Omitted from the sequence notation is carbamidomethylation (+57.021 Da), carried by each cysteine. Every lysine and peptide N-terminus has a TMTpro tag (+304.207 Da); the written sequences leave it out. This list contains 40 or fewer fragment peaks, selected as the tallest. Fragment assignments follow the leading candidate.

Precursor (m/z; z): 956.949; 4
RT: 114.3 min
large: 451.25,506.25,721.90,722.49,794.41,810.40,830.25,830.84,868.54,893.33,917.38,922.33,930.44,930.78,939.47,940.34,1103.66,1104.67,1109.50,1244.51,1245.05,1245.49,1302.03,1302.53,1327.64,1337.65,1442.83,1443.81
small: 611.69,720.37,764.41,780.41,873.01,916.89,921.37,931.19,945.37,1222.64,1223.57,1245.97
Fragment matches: 1245.05 (y22++) | 830.25 (y22+++) | 1302.53 (y23++) | 868.54 (y23+++) | 764.41 (b5) | 893.33 (b6) | 1109.50 (b8) | 1222.64 (b9) | 1337.65 (b10) | 1223.57 (b9 M+1)
Candidate peptides: {"SVDTGETDIDPVM(+15.99)DDDDVFPPYVLRPDDGGPR": "60%", "another sequence or form": "40%"}

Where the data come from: Origin (species): Homo sapiens. Experimental condition: strain: Ramos; material: cells; extract: streptavidin enrichment of probe-labelled proteins (protein-directed ABPP); method: TMT multiplex, MS3, Orbitrap; multiplexed conditions: DMSO or competitors FWG-1A, FWG-1B, FWG-2A, FWG-2B (50 µM, 3 h) followed by alkyne probes FWG-3A, FWG-3B, FWG-4A, FWG-4B (10 µM, 1 h); fraction: 04. The digestion used trypsin. The data were collected using CID fragmentation. MS2 resolution: low (0.5 m/z tolerance).